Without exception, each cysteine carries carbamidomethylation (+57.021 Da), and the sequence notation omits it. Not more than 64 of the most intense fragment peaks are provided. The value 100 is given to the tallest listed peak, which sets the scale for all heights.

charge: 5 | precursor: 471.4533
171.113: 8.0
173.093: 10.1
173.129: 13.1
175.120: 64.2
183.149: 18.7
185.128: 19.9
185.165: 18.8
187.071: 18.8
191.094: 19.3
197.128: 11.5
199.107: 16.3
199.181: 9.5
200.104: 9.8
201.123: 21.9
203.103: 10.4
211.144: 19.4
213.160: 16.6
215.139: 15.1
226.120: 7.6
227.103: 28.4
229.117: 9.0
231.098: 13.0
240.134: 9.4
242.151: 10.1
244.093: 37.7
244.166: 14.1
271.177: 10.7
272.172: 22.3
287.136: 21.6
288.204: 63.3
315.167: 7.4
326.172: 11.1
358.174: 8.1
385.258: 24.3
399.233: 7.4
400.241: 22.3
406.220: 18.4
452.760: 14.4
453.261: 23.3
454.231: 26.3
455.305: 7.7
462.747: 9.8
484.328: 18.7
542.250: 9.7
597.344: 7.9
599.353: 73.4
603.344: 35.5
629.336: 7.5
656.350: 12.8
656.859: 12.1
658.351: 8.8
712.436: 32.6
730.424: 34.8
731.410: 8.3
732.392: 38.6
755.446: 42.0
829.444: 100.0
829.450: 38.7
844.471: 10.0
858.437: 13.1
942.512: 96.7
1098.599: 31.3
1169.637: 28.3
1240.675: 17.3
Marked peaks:
- 175.120: y1+
- 452.760: y7++
- 1098.599: y9+
- 1169.637: y10+
- 1240.675: y11+
- 656.350: y12++
- 215.139: b2+
- 197.128: b2-H2O+
- 326.172: b3-H2O+
Candidates:
- ITELSIQQEAAAGHPELRPHR | 0.90
Monoisotopic mass: 2352.2298 Da | Precursor mass error: +0.1 ppm | Intensity explained: 14% | Cleavages seen: 7 of 20 | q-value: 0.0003 | Species: Streptomyces rimosus

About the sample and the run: Organism: Streptomyces rimosus subsp. rimosus. Sample details: material: cells. The sample was digested using trypsin. Acquisition instrument: Q Exactive HF. Charge deconvolution was applied to those fragments whose charge was readable.